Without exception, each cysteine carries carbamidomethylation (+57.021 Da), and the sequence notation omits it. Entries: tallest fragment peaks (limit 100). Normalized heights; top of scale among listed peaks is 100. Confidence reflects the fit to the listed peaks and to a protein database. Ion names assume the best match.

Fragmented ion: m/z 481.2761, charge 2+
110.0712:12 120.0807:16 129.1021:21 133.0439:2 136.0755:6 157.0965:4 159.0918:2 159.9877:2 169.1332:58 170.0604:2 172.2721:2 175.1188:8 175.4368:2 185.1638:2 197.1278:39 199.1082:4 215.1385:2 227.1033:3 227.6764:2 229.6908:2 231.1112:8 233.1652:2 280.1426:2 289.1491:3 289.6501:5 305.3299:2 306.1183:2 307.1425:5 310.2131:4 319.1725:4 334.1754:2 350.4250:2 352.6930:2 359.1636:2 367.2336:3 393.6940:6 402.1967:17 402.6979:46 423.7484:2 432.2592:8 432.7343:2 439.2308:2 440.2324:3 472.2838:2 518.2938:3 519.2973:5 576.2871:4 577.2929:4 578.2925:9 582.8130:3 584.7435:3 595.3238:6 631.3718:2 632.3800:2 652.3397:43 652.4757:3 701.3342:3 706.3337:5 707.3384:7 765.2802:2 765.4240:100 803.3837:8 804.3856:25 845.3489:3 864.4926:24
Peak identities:
| m/z | ion |
|---|---|
| 175.1188 | y1 +R |
| 319.1725 | y3 +GS |
| 432.2592 | y4 +L |
| 595.3238 | y5 +Y |
| 652.3397 | y6 +G |
| 765.4240 | y7 +L |
| 864.4926 | y8 +V |
| 197.1278 | b2 +PV |
| 310.2131 | b3 +L |
| 367.2336 | b4 +G |
| 578.2925 | y5-NH3 |
| 289.6501 | y5-NH3²⁺ |
| 423.7484 | y8-H2O²⁺ |
| 169.1332 | a2 |
| 334.1754 | LGY internal |
| 136.0755 | Y immonium |
Shortlist:
#1 PVLGYLGSR, 99%
Elemental formula: C44H72N12O12; Cleavages seen: 7 of 8; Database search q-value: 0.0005; Species: Homo sapiens; Neutral mass: 960.538 Da; Order not fixed by the main ion series: G7-S8

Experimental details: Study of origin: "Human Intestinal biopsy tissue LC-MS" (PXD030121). The sample material stems from Homo sapiens. Proteomic analysis of colon biopsy tissue from ulcerative colitis patients, comparing responders and non-responders to infliximab, and severe versus mild disease without infliximab history. The aim is to identify candidate drug targets and predictors of non-response to infliximab. Experimental condition: material: colon biopsy tissue; clinical group: severe ulcerative colitis; treatment: none (no infliximab history). For digestion, trypsin was used. Instrument: Orbitrap Exploris 480, HCD.